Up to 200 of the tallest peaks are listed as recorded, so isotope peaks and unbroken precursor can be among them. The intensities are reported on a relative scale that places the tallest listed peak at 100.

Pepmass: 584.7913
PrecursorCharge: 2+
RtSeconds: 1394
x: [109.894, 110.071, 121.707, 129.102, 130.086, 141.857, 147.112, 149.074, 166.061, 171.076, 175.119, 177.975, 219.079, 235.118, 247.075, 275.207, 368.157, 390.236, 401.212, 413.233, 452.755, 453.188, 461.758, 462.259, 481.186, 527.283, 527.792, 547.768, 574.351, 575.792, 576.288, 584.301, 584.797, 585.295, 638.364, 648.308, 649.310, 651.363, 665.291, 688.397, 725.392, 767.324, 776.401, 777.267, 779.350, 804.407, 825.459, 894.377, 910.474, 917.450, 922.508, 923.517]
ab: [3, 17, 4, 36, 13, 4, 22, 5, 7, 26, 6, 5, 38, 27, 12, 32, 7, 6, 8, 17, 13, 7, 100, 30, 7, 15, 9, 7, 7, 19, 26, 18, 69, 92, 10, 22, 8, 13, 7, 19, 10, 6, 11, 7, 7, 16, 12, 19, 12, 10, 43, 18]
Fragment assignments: 147.112: y1 | 275.207: y2 | 390.236: y3 | 574.351: y5 | 688.397: y6 | 825.459: y7 | 413.233: y7 2+ | 922.508: y8 | 461.758: y8 2+ | 527.283: y9 2+ | 247.075: b2 | 481.186: b4 | 779.350: b7 | 894.377: b8 | 129.102: y1-H2O | 130.086: y1-NH3 | 452.755: y8-H2O 2+ | 219.079: a2 | 453.188: a4 | 575.792: precursor-H2O 2+ | 235.118: internal PH | 648.308: internal PHNALD | 110.071: imm H | 462.259: y8 2+ 13C | 649.310: internal PHNALD 13C | 923.517: y8 13C
Proposed sequence: DMPHNALDKK
Confidence: 99%
Modifications: none
Elemental formula: C49H81N15O16S
Calculated monoisotopic mass: 1167.5706 Da
Error: -2.2 ppm
Explained intensity: 59%
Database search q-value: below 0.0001
Species: Homo sapiens
Measured neutral mass: 1167.568 Da

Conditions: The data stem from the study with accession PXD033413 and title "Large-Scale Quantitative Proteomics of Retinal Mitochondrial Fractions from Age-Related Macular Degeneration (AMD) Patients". Biological source: Homo sapiens. The sample: material: retinal pigment epithelium, organelle-enriched fraction; clinical group: early AMD (Minnesota Grading System stage 2). Enzyme used for proteolysis: trypsin. Mass spectrometer: Orbitrap Fusion Lumos.